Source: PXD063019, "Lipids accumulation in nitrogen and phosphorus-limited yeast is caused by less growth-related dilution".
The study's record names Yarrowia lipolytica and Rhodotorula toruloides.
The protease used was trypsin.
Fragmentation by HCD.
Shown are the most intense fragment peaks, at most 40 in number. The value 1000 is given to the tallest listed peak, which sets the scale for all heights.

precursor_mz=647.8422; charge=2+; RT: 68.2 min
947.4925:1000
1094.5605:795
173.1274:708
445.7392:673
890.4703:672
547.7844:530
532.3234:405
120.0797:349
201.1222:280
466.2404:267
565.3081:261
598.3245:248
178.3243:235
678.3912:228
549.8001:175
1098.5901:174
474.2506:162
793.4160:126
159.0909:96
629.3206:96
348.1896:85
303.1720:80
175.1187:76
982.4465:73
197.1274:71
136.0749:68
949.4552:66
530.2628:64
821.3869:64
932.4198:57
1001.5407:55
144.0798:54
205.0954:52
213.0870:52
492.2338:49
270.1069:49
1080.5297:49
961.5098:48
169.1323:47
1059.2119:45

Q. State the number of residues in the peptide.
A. Residues: 11.

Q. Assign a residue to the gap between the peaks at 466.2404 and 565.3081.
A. A residue mass of 99.0684, that of valine (V), matches the observed gap of 99.0677.

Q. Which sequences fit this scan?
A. SIFGPDLVYQR
P(correct): 99%

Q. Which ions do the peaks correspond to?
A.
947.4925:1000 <y8>
1094.5605:795 <y9>
173.1274:708 <a2>
445.7392:673 <y7++>
890.4703:672 <y7>
547.7844:530 <y9++>
532.3234:405 <none>
120.0797:349 <imm(F)>
201.1222:280 <b2>
466.2404:267 <y3>
565.3081:261 <y4>
598.3245:248 <none>
178.3243:235 <none>
678.3912:228 <y5>
549.8001:175 <none>
1098.5901:174 <none>
474.2506:162 <y8++>
793.4160:126 <y6>
159.0909:96 <none>
629.3206:96 <none>
348.1896:85 <b3>
303.1720:80 <none>
175.1187:76 <y1>
982.4465:73 <none>
197.1274:71 <none>
136.0749:68 <imm(Y)>
949.4552:66 <none>
530.2628:64 <none>
821.3869:64 <none>
932.4198:57 <none>
1001.5407:55 <none>
144.0798:54 <none>
205.0954:52 <int. FG>
213.0870:52 <int. PD>
492.2338:49 <none>
270.1069:49 <int. GPD>
1080.5297:49 <none>
961.5098:48 <none>
169.1323:47 <none>
1059.2119:45 <none>

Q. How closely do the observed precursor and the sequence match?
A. Expected m/z 647.8431; deviation -1.5 ppm.

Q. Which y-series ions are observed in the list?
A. y1, y3, y4, y5, y6, y7, y8 and y9.